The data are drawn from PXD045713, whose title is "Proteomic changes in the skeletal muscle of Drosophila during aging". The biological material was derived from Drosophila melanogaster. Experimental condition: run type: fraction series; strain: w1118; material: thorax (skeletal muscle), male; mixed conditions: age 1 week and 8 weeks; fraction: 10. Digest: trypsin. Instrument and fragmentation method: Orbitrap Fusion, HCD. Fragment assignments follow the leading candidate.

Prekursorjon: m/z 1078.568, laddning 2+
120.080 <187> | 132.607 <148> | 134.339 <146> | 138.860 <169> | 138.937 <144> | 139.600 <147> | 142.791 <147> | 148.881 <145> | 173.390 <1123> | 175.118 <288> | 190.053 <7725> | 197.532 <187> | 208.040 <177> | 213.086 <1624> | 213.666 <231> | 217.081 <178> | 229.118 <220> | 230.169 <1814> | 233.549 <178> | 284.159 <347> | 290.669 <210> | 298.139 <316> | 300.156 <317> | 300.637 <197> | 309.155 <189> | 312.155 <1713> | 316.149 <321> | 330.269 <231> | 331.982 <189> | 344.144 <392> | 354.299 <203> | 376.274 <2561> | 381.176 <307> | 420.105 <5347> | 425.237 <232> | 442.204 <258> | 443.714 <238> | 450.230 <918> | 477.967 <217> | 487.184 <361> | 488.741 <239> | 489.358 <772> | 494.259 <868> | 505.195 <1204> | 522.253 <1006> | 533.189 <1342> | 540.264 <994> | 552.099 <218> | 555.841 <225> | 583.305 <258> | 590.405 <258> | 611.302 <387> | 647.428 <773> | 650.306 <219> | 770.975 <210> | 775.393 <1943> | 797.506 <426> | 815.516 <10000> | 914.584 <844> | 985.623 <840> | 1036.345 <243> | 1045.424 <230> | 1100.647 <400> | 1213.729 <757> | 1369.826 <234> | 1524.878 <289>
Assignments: {"376.274": "y1 +K[+229.1629]", "489.358": "y2 +I", "590.405": "y3 +T", "647.428": "y4 +G", "815.516": "y6 +PA", "914.584": "y7 +V", "985.623": "y8 +A", "1100.647": "y9 +D", "1213.729": "y10 +L", "1524.878": "y13 +PDV", "190.053": "b1 +[+42.0106]-M[+15.9949]", "420.105": "b3 +DD", "533.189": "b4 +I", "797.506": "y6-H2O", "505.195": "a4", "213.086": "internal PD", "229.118": "internal DI", "300.156": "internal LDA", "312.155": "internal VPD", "344.144": "internal DDI", "425.237": "internal DIVP", "540.264": "internal PDVLD", "611.302": "internal PDVLDA", "230.169": "intact tag"}
Peptide: [+42.0106]-M[+15.9949]DDIVPDVLDAVPAGTIK[+229.1629]
Match probability: 99%
Mods: acetylation on the N-terminus, oxidation on M1 and a TMT 6/10/11-plex tag on K18; Molecular formula: C92[13C]4H159N20[15N]O32S; Calculated monoisotopic mass: 2155.1285 Da; Backbone bonds with an ion: 13 of 17; Taxon: Drosophila melanogaster; Neutral mass: 2155.121 Da